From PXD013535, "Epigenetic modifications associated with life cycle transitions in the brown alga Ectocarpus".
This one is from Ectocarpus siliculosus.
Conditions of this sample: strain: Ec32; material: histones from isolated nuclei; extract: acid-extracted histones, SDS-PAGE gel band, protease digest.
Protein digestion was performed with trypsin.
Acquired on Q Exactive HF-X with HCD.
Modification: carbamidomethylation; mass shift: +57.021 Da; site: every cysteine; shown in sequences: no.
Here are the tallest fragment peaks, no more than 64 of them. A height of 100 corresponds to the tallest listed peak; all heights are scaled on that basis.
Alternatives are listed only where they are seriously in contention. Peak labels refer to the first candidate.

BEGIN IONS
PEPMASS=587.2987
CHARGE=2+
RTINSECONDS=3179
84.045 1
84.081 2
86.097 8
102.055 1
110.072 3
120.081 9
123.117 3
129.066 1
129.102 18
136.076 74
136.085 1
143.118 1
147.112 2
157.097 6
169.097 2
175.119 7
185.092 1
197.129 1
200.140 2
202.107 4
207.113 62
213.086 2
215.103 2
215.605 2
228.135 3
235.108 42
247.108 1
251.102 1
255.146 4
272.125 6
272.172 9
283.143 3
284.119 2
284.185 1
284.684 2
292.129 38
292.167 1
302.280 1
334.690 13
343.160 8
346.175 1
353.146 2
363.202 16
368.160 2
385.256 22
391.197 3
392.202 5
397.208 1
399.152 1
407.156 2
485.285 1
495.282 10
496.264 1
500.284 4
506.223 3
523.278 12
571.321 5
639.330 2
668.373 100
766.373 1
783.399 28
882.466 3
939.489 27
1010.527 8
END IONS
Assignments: 86.097 -> imm. L/I, 129.066 -> int. AG, 129.102 -> int. GV-CO, 136.076 -> imm. Y, 157.097 -> int. GV, 169.097 -> int. PA, 175.119 -> y(1), 185.092 -> int. DP-CO, 207.113 -> a(2), 213.086 -> int. DP, 215.103 -> int. VD, 228.135 -> int. AGV, 235.108 -> b(2), 255.146 -> y(2)-NH3, 272.125 -> int. GVD, 272.172 -> y(2), 292.129 -> b(3), 334.690 -> y(6)++, 343.160 -> int. AGVD, 363.202 -> a(4), 385.256 -> y(3), 391.197 -> b(4), 392.202 -> y(7)++, 397.208 -> int. PADL, 399.152 -> int. DPAD, 500.284 -> y(4), 506.223 -> b(5), 571.321 -> y(5), 668.373 -> y(6), 766.373 -> y(7)-NH3, 783.399 -> y(7), 882.466 -> y(8), 939.489 -> y(9), 1010.527 -> y(10)
Call: YAGVDPADLPR [99%]
Elemental formula: C52H80N14O17
Explained intensity: 87%
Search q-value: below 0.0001
From protein: Phosphoglycerate mutase (Esi_0006_0075, D8LQF3)
Location: 210-220